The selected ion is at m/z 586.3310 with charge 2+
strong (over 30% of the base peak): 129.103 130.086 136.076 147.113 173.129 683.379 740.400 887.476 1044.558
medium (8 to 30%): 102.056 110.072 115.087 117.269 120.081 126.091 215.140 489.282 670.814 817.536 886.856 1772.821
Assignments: 740.40: y7, 887.48: y8, 489.28: b5, 683.38: b7, 120.08: F immonium
Proposed peptide: KGVFGPPLNSR
Certainty: 90%
Competing matches: none
Calculated mass: 1170.6509 Da | Error: -3.0 ppm | Explained intensity: 25% | From protein: Dynein axonemal heavy chain 7 (Dhc36C, A0A6H2EJG3) | Species: Drosophila melanogaster | Residues whose order the peaks leave open: K1-V3, L8-R11

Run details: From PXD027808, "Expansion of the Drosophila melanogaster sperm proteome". Taxonomy: Drosophila melanogaster. Sample details: strain: w1118; material: sperm from seminal vesicles; time: 7 days old; medium: cornmeal medium. Proteins were digested with trypsin. Instrument for these spectra: Q Exactive.